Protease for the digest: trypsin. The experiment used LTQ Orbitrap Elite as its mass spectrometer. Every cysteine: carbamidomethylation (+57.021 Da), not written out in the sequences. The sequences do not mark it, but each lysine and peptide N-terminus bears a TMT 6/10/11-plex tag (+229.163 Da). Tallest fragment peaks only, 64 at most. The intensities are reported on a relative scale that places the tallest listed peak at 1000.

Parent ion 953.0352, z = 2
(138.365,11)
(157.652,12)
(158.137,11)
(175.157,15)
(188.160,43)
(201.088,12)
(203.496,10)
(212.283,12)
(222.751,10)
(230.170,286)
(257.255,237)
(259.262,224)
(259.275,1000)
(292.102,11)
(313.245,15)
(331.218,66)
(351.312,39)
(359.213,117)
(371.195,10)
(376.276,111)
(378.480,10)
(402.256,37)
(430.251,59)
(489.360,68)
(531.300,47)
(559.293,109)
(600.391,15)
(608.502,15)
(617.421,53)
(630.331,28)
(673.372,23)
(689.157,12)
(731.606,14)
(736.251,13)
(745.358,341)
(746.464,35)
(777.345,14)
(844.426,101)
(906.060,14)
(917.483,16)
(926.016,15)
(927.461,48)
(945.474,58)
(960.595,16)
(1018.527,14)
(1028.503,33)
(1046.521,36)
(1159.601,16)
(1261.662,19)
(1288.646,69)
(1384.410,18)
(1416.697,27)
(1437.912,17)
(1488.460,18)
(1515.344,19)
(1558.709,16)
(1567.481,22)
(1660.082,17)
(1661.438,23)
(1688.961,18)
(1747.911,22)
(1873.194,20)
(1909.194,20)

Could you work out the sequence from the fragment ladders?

Neutral precursor mass: 1904.056 Da, from m/z 953.0352 at charge 2+.

y ladder, starting at 19.018 for water plus a proton, read from the C-terminus:
y1 376.276: +357.258 = K(+229.16)
y2 489.360: +113.084 = L/I
y3 617.421: +128.061 = Q
y4 746.464: +129.043 = E
y6 960.595: +214.131 = a gap (could be L/I + T, in either order)
Remaining mass between the last y ion and MH+: 944.47 = a stretch of undetermined residues

The b ions, taken from the N-terminus, build up from a proton (1.007):
b1 359.213: +358.206 = E with the terminal +229.16
b2 430.251: +71.038 = A
b3 559.293: +129.042 = E
b4 630.331: +71.038 = A
b5 745.358: +115.027 = D
b6 844.426: +99.068 = V
b7 945.474: +101.048 = T
b8 1046.521: +101.047 = T
b9 1159.601: +113.080 = L/I
b10 1288.646: +129.045 = E
b11 1416.697: +128.051 = Q
The gap from the last b ion to the whole peptide (MH+, less water) is 470.36, which corresponds to a gap (could be K(+229.16) + L/I, in either order)

The assignment is EAEADVTTLEQIK, and calculation gives its mass as 1904.051 Da. The steps do not tell L from I, so the letters chosen there are not shown by the ladders.

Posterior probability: 0.99
Fragment matches:
376.28 y1
489.36 y2
617.42 y3
746.46 y4
960.60 y6
359.21 b1
430.25 b2
559.29 b3
630.33 b4
745.36 b5
844.43 b6
945.47 b7
1046.52 b8
1159.60 b9
1288.65 b10
1416.70 b11
600.39 y3-NH3
927.46 b7-H2O
1028.50 b8-H2O
331.22 a1
402.26 a2
531.30 a3
917.48 a7
1018.53 a8
371.20 internal-LEQ
230.17 cleaved tag